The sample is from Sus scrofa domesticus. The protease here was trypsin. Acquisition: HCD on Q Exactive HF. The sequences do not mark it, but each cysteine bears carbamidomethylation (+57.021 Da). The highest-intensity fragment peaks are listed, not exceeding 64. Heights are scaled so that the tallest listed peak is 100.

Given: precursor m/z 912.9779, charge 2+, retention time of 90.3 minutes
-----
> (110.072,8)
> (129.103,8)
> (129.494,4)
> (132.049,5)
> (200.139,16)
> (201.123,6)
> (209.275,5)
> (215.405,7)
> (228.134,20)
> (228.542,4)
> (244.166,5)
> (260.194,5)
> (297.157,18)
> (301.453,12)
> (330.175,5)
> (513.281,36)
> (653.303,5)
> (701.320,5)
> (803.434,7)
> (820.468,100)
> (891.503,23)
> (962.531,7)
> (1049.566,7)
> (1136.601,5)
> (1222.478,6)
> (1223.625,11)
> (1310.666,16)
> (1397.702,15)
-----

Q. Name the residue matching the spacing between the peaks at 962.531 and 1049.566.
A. Taking the difference yields 87.035, in agreement with serine (S), residue mass 87.032.

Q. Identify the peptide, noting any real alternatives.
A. NLSLSSSSSAAPPLPSPGR, firm, 99%

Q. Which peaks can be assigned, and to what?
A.
a(2): 200.139
int LS: 201.123
b(2): 228.134
b(3)-H2O: 297.157
y(5): 513.281
y(8)-NH3: 803.434
y(8): 820.468
y(9): 891.503
y(10): 962.531
y(11): 1049.566
y(12): 1136.601
y(13): 1223.625
y(14): 1310.666
y(15): 1397.702

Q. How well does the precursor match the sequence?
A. Calculated m/z: 912.9761; error: +1.9 ppm.

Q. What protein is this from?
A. WAS/WASL-interacting protein family member 1 (A0A8D1GQF1), residues 349 to 367 (other genes whose proteins hold it: 4).